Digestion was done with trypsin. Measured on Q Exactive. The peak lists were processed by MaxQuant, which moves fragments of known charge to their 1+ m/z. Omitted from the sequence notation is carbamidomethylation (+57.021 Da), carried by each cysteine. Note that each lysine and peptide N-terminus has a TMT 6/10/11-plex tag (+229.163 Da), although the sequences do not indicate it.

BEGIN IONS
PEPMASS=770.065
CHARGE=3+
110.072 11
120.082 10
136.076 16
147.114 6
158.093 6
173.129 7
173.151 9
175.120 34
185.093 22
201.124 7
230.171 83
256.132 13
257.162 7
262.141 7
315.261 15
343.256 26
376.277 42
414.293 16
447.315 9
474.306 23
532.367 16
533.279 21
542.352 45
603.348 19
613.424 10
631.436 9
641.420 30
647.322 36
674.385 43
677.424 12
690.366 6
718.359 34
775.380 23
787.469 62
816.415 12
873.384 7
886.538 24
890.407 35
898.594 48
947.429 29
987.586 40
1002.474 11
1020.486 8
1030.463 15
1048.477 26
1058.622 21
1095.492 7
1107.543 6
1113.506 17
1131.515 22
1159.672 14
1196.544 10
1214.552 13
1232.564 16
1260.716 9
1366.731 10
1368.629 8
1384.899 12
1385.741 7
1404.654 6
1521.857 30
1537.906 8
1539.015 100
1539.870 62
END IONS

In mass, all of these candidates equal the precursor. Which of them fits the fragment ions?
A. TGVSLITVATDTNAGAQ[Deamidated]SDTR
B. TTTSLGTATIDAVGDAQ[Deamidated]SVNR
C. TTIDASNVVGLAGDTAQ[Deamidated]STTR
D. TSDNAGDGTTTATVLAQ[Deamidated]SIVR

Option D: TSDNAGDGTTTATVLAQ[Deamidated]SIVR. b and y ion matches: 1 for A, 1 for B, 1 for C and 17 for D.

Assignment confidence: almost certain
Matched peaks: 230.17: tag ion, 787.47: y7, 674.39: y6, 987.59: y9, 647.32: b4, 890.41: b7, 175.12: y1, 718.36: b5, 947.43: b8, 1048.48: b9, 886.54: y8, 474.31: y4, 775.38: b6, 1131.52: b10-H2O, 533.28: b3, 1058.62: y10, 603.35: y5, 1232.56: b11-H2O, 1030.46: b9-H2O, 1159.67: y11, 1260.72: y12, 1020.49: a9, 173.13: int TV-CO, 257.16: y2-NH3, 201.12: int TV, 873.38: b7-NH3, 1404.65: b13-H2O, 690.37: a5, 158.09: y1-NH3